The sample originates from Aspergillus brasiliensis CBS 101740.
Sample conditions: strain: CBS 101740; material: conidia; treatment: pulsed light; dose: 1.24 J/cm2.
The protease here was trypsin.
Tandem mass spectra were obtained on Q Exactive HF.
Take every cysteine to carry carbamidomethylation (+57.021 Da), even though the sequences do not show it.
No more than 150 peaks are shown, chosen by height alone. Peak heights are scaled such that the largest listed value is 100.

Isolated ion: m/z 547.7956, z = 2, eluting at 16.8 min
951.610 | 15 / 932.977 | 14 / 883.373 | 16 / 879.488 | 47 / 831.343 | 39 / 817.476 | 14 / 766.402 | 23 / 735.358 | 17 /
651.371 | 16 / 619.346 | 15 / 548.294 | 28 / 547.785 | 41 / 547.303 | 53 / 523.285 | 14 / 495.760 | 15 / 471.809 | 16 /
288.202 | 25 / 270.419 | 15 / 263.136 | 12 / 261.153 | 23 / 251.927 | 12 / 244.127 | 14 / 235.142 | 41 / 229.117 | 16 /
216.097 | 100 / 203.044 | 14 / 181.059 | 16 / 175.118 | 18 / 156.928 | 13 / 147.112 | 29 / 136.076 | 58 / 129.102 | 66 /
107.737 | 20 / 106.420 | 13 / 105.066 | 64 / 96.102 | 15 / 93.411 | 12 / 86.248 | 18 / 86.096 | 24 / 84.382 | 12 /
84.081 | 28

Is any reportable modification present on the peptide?
No modifications to list.

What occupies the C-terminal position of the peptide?
Lysine [K].

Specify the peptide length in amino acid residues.
The peptide is 9 residues long.

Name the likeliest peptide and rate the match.
SQLDKYVNK (99%)

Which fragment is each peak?
147.112 [y1] | 261.153 [y2] | 523.285 [y4] | 651.371 [y5] | 766.402 [y6] | 879.488 [y7] | 216.097 [b2] | 735.358 [b6] | 129.102 [y1-H2O] | 244.127 [y2-NH3] | 495.760 [y8-NH3^2] | 229.117 [int LD] | 235.142 [int YV-CO] | 263.136 [int YV] | 84.081 [K-NH3 immonium] | 86.096 [L/I immonium] | 136.076 [Y immonium]

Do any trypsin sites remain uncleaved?
The enzyme failed to cut after K5, giving a count of 1.

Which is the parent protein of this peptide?
2-oxoglutarate dehydrogenase, mitochondrial (ASPBRDRAFT_43970, A0A1L9UH99), residues 561 to 569.

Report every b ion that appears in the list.
b2 and b6.